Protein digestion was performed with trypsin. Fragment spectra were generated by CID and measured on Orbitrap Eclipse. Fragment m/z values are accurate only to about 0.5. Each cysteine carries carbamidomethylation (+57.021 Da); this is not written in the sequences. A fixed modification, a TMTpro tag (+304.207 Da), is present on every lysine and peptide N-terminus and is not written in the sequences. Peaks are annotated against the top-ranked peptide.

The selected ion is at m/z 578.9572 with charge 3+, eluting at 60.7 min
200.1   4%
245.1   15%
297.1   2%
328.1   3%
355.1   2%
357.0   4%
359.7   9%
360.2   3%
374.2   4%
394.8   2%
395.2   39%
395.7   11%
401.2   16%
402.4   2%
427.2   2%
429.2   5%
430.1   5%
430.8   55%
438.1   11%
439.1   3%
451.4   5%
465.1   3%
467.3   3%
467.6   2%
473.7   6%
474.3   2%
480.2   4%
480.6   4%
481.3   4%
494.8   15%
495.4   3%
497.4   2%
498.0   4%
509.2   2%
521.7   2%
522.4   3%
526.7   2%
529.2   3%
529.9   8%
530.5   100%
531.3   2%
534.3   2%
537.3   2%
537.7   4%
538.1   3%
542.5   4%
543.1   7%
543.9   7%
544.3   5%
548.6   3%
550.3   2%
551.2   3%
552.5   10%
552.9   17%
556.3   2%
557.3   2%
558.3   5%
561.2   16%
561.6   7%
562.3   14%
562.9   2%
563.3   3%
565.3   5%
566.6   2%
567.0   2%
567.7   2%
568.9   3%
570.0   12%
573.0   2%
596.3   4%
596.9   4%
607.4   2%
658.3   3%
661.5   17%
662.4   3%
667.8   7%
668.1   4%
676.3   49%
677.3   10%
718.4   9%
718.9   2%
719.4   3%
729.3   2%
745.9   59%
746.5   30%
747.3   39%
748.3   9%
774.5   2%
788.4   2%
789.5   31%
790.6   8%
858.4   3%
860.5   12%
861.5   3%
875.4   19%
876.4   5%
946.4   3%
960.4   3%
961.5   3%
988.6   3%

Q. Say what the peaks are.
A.
245.1	y2+
374.2	y6++
395.2	b5++
401.2	y3+
402.4	y3+ M+1
430.8	b6++
438.1	y7++
473.7	y8++
494.8	b7++
509.2	y9++
530.5	b8++
534.3	a2+
561.2	y4+
658.3	y5-H2O+
661.5	b3+
662.4	b3+ M+1
676.3	y5+
677.3	y5+ M+1
718.4	b4+
745.9	b11++
747.3	y6+
748.3	y6+ M+1
789.5	b5+
790.6	b5+ M+1
860.5	b6+
861.5	b6+ M+1
875.4	y7+
876.4	y7+ M+1
946.4	y8+
988.6	b7+

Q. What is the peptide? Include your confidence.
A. WAVGAAQADCRPE - 99%

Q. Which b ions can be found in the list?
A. b3, b4, b5, b6, b7, b8 and b11.

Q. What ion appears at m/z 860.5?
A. The peak at m/z 860.5 is b6+: the first 6 residues (WAVGAA), charge 1+.

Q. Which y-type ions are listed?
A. y2, y3, y4, y5, y6, y7, y8 and y9.

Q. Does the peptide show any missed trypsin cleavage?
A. No.